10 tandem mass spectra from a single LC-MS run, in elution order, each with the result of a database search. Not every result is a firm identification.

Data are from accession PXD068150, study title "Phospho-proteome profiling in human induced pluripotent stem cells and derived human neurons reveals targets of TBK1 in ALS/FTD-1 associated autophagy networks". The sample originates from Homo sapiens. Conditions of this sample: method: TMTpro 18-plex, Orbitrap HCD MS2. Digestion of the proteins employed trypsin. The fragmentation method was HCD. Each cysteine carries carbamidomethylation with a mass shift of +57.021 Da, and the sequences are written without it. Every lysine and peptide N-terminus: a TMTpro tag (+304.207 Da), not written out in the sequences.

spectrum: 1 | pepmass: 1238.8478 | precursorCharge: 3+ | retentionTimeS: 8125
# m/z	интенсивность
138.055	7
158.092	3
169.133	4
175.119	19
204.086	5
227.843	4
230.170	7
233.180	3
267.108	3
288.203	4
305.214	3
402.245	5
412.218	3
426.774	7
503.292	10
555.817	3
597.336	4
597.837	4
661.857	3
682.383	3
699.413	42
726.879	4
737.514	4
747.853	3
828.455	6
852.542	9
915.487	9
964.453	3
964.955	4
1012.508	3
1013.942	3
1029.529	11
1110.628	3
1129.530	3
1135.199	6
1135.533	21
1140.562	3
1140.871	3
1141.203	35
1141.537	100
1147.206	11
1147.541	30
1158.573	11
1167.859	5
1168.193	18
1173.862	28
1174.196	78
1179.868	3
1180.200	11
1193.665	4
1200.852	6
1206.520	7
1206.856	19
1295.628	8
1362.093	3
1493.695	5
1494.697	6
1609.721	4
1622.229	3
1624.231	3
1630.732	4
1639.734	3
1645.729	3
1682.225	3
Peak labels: 175.119: y1 +R; 288.203: y2 +I; 402.245: y3 +N; 503.292: y4 +T; 699.413: y6 +PV; 828.455: y7 +E; 915.487: y8 +S; 1029.529: y9 +N; 1158.573: y10 +E; 1295.628: y11 +H; 737.514: b1 +K; 852.542: b2 +D; 426.774: b2²⁺; 1110.628: b4 +EE; 555.817: b4²⁺; 158.092: y1-NH3; 682.383: y6-NH3; 1012.508: y9-NH3; 1140.562: y10-H2O; 1141.537: y10-NH3; 1493.695: y13-H3PO4; 1193.665: b5-H3PO4; 597.336: b5-H3PO4²⁺; 661.857: b6-H3PO4²⁺; 267.108: int. EH; 412.218: int. PVTN; 305.214: whole tag; 597.837: b5-H3PO4²⁺ isotope; 1494.697: y13-H3PO4 isotope
Matches:
  KDEET[+79.9663]EES[+79.9663]EYDS[+79.9663]EHENSEPVTNIR	leaning
  KDEET[+79.9663]EESEY[+79.9663]DS[+79.9663]EHENSEPVTNIR	doubtful
  KDEET[+79.9663]EES[+79.9663]EY[+79.9663]DSEHENSEPVTNIR	doubtful
The site of the modification is ambiguous.

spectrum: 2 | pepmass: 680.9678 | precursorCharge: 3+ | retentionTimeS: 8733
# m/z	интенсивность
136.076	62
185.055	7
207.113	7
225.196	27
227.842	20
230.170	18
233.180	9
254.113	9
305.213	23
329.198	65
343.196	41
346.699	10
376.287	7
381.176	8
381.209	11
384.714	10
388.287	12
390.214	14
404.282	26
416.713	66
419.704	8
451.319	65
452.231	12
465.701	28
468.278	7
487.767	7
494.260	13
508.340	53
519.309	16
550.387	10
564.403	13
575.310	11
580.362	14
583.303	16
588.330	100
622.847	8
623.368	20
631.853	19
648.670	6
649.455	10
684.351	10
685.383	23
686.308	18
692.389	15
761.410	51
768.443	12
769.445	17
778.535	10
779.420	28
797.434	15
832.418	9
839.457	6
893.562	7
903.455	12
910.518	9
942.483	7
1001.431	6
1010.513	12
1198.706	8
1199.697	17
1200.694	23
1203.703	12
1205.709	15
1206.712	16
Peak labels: 451.319: y1 +K; 508.340: y2 +G; 623.368: y3 +N[+0.9840]; 797.434: y5 +SS; 404.282: b1 +V; 519.309: b2 +D; 686.308: b3 +S[+79.9663]; 1001.431: b6 +PM[+15.9949]A; 692.389: y4-H2O; 346.699: y4-H2O²⁺; 779.420: y5-H2O; 390.214: y5-H2O²⁺; 588.330: b3-H3PO4; 685.383: b4-H3PO4; 832.418: b5-H3PO4; 903.455: b6-H3PO4; 376.287: a1; 136.076: immonium Y; 305.213: whole tag
Matches:
  VDS[+79.9663]PM[+15.9949]AY[+79.9663]SSN[+0.9840]GK	fairly confident

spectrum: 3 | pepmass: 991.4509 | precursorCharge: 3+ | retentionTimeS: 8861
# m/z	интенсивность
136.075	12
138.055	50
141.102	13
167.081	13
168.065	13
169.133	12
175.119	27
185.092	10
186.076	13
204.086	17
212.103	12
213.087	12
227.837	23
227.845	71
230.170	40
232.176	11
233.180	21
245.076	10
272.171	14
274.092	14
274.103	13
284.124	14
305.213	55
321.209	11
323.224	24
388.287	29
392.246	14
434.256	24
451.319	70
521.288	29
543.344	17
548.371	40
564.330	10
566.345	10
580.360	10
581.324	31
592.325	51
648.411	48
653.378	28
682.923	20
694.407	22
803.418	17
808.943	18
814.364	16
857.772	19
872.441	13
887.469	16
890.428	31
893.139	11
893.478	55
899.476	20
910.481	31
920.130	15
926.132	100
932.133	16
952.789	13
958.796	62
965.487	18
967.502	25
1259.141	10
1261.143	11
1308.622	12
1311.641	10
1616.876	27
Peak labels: 451.319: y1 +K; 566.345: y2 +D; 653.378: y3 +S; 543.344: y4²⁺ +K; 648.411: y6²⁺ +PI; 392.246: b1 +S; 521.288: b2 +E; 592.325: b3 +A; 803.418: b5 +PN; 682.923: y7-H3PO4²⁺; 872.441: b6-H3PO4; 564.330: a3; 958.796: prec-H3PO4³⁺; 305.213: whole tag
Matches:
  SEAPNS[+79.9663]S[+79.9663]EEDS[+79.9663]PIKSDK	fairly confident

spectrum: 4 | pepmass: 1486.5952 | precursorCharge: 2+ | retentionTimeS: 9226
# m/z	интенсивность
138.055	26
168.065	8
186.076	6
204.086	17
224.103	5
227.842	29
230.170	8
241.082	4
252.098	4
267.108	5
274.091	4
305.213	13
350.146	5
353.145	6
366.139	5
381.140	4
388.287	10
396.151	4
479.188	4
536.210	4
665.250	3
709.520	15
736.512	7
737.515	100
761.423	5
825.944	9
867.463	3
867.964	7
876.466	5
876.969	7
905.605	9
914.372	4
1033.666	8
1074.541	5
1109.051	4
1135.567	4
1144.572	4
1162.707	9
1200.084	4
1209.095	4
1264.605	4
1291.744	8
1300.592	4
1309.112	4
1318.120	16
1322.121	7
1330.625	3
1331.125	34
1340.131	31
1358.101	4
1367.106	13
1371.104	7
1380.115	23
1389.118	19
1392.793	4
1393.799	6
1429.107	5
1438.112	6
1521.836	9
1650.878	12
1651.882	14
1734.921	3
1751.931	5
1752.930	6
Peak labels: 737.515: b1 +K; 905.605: b3 +PA; 1033.666: b4 +Q; 1162.707: b5 +E; 1291.744: b6 +E; 1392.793: b7 +T; 1521.836: b8 +E; 1650.878: b9 +E; 825.944: b9²⁺; 1751.931: b10 +T; 876.466: b10²⁺; 867.463: b10-H2O²⁺; 709.520: a1; 305.213: whole tag; 876.969: b10²⁺ isotope; 1393.799: b7 isotope; 1651.882: b9 isotope; 1752.930: b10 isotope
Matches:
  KPAQEETEETS[+79.9663]S[+79.9663]QES[+79.9663]AEED	leaning

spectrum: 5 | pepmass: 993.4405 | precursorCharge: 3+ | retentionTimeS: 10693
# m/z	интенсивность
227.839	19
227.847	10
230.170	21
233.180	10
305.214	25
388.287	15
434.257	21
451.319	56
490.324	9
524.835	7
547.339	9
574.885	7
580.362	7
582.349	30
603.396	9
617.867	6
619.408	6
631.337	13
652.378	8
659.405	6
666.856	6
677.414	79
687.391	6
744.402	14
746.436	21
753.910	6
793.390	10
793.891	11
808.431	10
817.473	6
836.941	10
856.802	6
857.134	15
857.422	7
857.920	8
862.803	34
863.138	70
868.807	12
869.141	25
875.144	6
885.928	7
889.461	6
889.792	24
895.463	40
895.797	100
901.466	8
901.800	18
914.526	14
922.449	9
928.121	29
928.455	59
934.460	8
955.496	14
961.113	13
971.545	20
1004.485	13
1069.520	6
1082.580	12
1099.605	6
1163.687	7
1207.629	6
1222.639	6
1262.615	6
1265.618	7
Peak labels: 451.319: y1 +K; 580.362: y2 +E; 677.414: y3 +P; 1069.520: y7; 434.257: b1 +E; 547.339: b2 +L; 490.324: b3²⁺ +K; 631.337: b5²⁺ +S[+79.9663]D; 666.856: b6²⁺ +A; 659.405: y3-H2O; 746.436: y4-H3PO4; 817.473: y5-H3PO4; 914.526: y6-H3PO4; 971.545: y7-H3PO4; 1099.605: y8-H3PO4; 524.835: b4-H3PO4²⁺; 1163.687: b5-H3PO4; 582.349: b5-H3PO4²⁺; 617.867: b6-H3PO4²⁺; 305.214: whole tag
Matches:
  ELKS[+79.9663]DAS[+79.9663]S[+79.9663]DQGPAS[+79.9663]PEK	confident

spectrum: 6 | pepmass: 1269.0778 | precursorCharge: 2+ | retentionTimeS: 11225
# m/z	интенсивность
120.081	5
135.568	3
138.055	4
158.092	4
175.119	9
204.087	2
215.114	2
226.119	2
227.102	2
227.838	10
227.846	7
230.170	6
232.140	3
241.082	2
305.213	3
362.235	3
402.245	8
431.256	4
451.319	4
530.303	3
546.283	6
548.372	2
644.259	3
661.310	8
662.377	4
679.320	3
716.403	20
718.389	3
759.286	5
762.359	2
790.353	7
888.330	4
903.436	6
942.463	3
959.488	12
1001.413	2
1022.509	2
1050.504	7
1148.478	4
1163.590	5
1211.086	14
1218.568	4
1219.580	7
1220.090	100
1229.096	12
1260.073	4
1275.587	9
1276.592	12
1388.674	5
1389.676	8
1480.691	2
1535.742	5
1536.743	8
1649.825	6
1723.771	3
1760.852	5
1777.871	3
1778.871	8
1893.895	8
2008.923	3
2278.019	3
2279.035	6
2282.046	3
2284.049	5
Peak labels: 175.119: y1 +R; 232.140: y2 +G; 402.245: y4 +GL; 530.303: y5 +Q; 716.403: y7 +SV; 959.488: y9 +QD; 362.235: b1 +G; 644.259: b3 +S[+79.9663]D; 759.286: b4 +D; 888.330: b5 +E; 1001.413: b6 +L; 1148.478: b7 +F; 158.092: y1-NH3; 215.114: y2-NH3; 942.463: y9-NH3; 431.256: b2-H3PO4; 546.283: b3-H3PO4; 661.310: b4-H3PO4; 790.353: b5-H3PO4; 903.436: b6-H3PO4; 1050.504: b7-H3PO4; 1163.590: b8-H3PO4; 120.081: immonium F; 305.213: whole tag
Matches:
  GS[+79.9663]DDELFLGGSNQDSVQGLGR via the M+2 peak	fairly confident

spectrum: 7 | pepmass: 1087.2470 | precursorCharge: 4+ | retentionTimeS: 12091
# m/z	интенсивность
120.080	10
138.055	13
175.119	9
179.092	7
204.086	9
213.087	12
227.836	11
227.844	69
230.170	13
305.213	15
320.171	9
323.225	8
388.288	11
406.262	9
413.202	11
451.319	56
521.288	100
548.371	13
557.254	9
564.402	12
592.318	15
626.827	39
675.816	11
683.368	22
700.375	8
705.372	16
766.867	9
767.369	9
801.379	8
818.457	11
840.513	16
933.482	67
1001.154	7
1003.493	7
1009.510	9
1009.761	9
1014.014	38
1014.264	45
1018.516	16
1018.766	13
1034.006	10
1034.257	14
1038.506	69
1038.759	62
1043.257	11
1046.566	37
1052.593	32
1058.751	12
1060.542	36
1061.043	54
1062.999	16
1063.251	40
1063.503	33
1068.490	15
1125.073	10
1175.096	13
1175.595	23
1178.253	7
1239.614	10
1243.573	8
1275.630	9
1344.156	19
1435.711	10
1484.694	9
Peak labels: 451.319: y1 +K; 564.402: y2 +I; 840.513: y4 +FE; 1052.593: y6 +PD; 1060.542: y15²⁺; 1175.096: y17²⁺ +TQ; 1239.614: y18²⁺ +E; 406.262: b1 +T; 521.288: b2 +D; 705.372: b4 +PS; 818.457: b5 +L; 933.482: b6 +D; 1046.566: b7 +L; 592.318: b8²⁺ +H; 675.816: b9²⁺ +S[+79.9663]; 626.827: b9-H3PO4²⁺; 683.368: b10-H3PO4²⁺; 766.867: b11-H3PO4²⁺; 213.087: int. DP; 413.202: int. DPSL; 120.080: immonium F; 305.213: whole tag; 767.369: b11-H3PO4²⁺ isotope; 1061.043: y15²⁺ isotope; 1175.595: y17²⁺ isotope
Matches:
  TDPSLDLHS[+79.9663]LS[+79.9663]S[+79.9663]AETQPAQEELREDPDFEIK	fairly confident

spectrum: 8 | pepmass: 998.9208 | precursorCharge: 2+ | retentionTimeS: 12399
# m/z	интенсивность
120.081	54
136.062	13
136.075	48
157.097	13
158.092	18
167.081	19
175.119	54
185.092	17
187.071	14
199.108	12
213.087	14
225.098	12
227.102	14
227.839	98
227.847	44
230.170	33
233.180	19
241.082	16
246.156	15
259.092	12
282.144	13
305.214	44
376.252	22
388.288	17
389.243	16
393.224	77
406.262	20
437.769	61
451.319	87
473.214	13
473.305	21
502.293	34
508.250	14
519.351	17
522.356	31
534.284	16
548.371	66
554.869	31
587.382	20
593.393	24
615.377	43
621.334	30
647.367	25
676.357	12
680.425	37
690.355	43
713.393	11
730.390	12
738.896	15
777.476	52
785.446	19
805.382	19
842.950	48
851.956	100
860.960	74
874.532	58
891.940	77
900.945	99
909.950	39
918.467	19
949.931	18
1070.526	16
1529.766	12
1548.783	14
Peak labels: 175.119: y1 +R; 246.156: y2 +A; 393.224: y3 +F; 508.250: y4 +D; 621.334: y5 +L; 376.252: b1 +A; 158.092: y1-NH3; 690.355: y6-H3PO4; 805.382: y7-H3PO4; 918.467: y8-H3PO4; 502.293: b3-H3PO4; 615.377: b4-H3PO4; 949.931: prec-H3PO4²⁺; 120.081: immonium F; 305.214: whole tag
Matches:
  AGS[+79.9663]IS[+79.9663]TLDS[+79.9663]LDFAR	tentative
  AGS[+79.9663]IST[+79.9663]LDS[+79.9663]LDFAR	tentative
The site of the modification is ambiguous.

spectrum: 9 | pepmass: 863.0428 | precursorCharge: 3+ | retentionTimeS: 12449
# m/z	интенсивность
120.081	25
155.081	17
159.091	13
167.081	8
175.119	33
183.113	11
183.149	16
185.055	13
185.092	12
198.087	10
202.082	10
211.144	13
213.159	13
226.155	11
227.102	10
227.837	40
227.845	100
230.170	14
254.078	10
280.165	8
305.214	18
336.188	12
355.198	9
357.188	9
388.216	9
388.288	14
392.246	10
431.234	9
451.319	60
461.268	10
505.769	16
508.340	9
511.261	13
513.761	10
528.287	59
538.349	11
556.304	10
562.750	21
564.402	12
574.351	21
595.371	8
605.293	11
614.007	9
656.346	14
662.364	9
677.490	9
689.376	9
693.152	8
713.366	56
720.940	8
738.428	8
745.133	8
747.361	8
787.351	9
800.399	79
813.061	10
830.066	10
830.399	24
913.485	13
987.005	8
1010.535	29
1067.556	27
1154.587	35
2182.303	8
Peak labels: 175.119: y1 +R; 431.234: y5; 528.287: y6 +P; 656.346: y8 +GA; 713.366: y9 +G; 357.188: y9²⁺; 800.399: y10 +S; 913.485: y11 +L; 1010.535: y12 +P; 505.769: y12²⁺; 1067.556: y13 +G; 1154.587: y14 +S; 392.246: b1 +S; 787.351: b4 +S[+79.9663]ID; 511.261: y6-NH3; 461.268: b2-H3PO4; 574.351: b3-H3PO4; 689.376: b4-H3PO4; 155.081: int. GP; 183.149: int. PL-CO; 202.082: int. SGG; 211.144: int. PL; 355.198: int. LSGP; 305.214: whole tag
Matches:
  SS[+79.9663]IDS[+79.9663]QAS[+79.9663]LSGPLSGGAPGAGAR	fairly confident

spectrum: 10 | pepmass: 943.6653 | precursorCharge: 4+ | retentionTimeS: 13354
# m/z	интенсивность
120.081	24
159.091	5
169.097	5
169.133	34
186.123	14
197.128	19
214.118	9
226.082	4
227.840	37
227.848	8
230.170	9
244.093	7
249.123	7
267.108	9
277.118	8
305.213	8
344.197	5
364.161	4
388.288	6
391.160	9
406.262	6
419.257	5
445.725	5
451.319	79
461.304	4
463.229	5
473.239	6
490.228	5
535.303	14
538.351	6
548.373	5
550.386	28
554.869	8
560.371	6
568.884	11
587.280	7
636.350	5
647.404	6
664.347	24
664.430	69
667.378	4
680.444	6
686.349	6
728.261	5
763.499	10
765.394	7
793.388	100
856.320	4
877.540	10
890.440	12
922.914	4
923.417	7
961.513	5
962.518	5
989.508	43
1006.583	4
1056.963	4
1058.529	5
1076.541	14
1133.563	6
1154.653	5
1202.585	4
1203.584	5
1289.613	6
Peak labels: 451.319: y1 +K; 550.386: y2 +V; 664.430: y3 +N; 763.499: y4 +V; 877.540: y5 +N; 1006.583: y6 +E; 406.262: b1 +T; 535.303: b2 +E; 664.347: b3 +E; 793.388: b4 +E; 890.440: b5 +P; 989.508: b6 +V; 1076.541: b7 +S; 1133.563: b8 +G; 647.404: y3-NH3; 1058.529: b7-H2O; 1202.585: b9-H3PO4; 1289.613: b10-H3PO4; 636.350: a3; 765.394: a4; 961.513: a6; 169.133: int. PV-CO; 186.123: int. NV-CO; 197.128: int. PV; 214.118: int. NV; 244.093: int. DQ; 249.123: int. FE-CO; 277.118: int. FE; 344.197: int. PVF; 391.160: int. FEN; 473.239: int. PVFE; 490.228: int. VFEN; 587.280: int. PVFEN; 686.349: int. PVFENV; 120.081: immonium F; 159.091: immonium W; 305.213: whole tag; 962.518: a6 isotope; 1203.584: b9-H3PO4 isotope
Matches:
  TEEEPVSGS[+79.9663]SGS[+79.9663]WDQS[+79.9663]SQPVFENVNVK	doubtful
  TEEEPVSGS[+79.9663]SGS[+79.9663]WDQSS[+79.9663]QPVFENVNVK	doubtful
  TEEEPVSGS[+79.9663]SGSWDQS[+79.9663]S[+79.9663]QPVFENVNVK	doubtful
  TEEEPVSGSSGS[+79.9663]WDQS[+79.9663]S[+79.9663]QPVFENVNVK	doubtful
The site of the modification is ambiguous.